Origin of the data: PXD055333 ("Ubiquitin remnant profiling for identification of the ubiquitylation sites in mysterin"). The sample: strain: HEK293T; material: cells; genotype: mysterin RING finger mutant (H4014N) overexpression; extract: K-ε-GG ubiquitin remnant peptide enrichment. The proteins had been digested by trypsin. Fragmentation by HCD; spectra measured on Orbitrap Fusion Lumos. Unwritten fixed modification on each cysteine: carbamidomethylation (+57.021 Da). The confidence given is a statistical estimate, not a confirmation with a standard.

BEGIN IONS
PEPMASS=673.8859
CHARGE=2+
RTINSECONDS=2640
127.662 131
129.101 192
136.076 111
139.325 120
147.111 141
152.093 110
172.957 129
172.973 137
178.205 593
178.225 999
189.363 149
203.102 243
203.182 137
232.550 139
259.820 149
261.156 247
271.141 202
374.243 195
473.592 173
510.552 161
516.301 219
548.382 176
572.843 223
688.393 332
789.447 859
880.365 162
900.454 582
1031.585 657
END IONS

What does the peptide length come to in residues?
It has 12 residues.

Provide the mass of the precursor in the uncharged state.
Result 1345.757 Da; calc: (m/z − 1.00728) × 2.

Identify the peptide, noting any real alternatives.
TTIK[GG]TGASVLNK
Reliability: 99%
Close rivals: n/a

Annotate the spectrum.
y1-18 = 129.101 | y1 = 147.111 | b2 = 203.102 | y2 = 261.156 | y3 = 374.243 | y9(2+) = 516.301 | y10(2+) = 572.843 | y7 = 688.393 | y8 = 789.447 | y9 = 1031.585